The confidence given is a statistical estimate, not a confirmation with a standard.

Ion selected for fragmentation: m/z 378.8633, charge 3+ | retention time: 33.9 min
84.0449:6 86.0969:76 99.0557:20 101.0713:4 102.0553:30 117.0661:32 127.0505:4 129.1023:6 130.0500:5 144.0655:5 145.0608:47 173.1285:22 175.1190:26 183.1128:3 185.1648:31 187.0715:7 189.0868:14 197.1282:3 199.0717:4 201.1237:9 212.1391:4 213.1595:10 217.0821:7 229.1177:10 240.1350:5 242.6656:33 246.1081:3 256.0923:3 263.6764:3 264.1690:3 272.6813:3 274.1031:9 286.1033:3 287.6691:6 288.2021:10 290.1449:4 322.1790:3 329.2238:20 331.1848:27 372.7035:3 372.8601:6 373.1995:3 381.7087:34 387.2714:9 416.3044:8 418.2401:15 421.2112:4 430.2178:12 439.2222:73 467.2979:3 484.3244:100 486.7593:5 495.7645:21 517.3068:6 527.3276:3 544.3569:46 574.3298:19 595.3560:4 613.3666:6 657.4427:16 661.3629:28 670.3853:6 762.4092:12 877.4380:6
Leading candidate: GSLDTSGVKDR 0.99
Calculated mass: 1133.5677 Da | Precursor mass error: +0.4 ppm | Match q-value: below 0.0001 | Neutral mass: 1133.568 Da | Order taken from the database: G1-S2
Fragment annotation:
| m/z | ion |
|---|---|
| 175.12 | y1+ |
| 290.14 | y2+ |
| 418.24 | y3+ |
| 517.31 | y4+ |
| 574.33 | y5+ |
| 287.67 | y5++ |
| 661.36 | y6+ |
| 331.18 | y6++ |
| 762.41 | y7+ |
| 381.71 | y7++ |
| 877.44 | y8+ |
| 439.22 | y8++ |
| 495.76 | y9++ |
| 145.06 | b2+ |
| 322.18 | y6-H2O++ |
| 372.70 | y7-H2O++ |
| 373.20 | y7-NH3++ |
| 430.22 | y8-H2O++ |
| 486.76 | y9-H2O++ |
| 127.05 | b2-H2O+ |
| 240.14 | b3-H2O+ |
| 117.07 | a2+ |
| 372.86 | precursor-H2O+++ |
| 173.13 | int(SL-CO) |
| 183.11 | int(SL-H2O) |
| 189.09 | int(TS) |
| 199.07 | int(DT-H2O) |
| 201.12 | int(SL) |
| 217.08 | int(DT) |
| 229.12 | int(LD) |
| 246.11 | int(TSG) |
| 86.10 | imm L/I |
Likely interfering peptide: SGEPVIR, 2+, precursor 379.21. Ions: b3+ 274.10, y2+ 288.20, y3+ 387.27, y4+ 484.32, y5+ 613.37, y6+ 670.39

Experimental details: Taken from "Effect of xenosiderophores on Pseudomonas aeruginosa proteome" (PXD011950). Species of origin: Pseudomonas aeruginosa PAO1. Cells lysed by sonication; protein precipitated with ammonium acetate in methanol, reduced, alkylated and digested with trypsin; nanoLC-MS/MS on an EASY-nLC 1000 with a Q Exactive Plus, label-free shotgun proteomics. The sample: strain: PAO1; material: cell lysate; medium: iron-starvation medium. Digestion enzyme: trypsin.